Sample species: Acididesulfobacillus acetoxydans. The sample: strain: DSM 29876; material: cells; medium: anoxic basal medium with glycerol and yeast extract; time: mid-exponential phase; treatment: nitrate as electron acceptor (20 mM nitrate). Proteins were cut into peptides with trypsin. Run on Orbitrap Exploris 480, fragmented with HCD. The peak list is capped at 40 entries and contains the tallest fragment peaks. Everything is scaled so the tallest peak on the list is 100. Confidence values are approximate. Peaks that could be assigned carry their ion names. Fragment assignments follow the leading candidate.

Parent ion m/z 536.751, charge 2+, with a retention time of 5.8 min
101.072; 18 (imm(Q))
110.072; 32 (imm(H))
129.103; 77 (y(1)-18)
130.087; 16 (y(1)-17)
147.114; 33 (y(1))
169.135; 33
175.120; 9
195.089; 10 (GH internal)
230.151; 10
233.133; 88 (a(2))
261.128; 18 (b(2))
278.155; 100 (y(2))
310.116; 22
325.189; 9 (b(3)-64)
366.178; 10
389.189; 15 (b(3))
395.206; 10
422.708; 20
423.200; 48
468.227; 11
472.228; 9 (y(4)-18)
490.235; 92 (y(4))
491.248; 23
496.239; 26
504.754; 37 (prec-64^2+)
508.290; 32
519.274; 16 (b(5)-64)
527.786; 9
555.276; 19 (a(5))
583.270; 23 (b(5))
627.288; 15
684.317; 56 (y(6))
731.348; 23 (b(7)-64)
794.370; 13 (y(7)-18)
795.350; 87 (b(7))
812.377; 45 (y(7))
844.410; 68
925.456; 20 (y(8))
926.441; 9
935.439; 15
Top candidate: M[Oxidation]LQGHPDMK
Confidence in the match: 99%
PTMs: oxidation on M1
Theoretical neutral mass: 1071.4841 Da
Matched intensity: 70%
Bonds covered: 6 of 8
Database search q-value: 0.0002
Measured neutral mass: 1071.487 Da
Order not fixed by the main ion series: G4-H5, P6-D7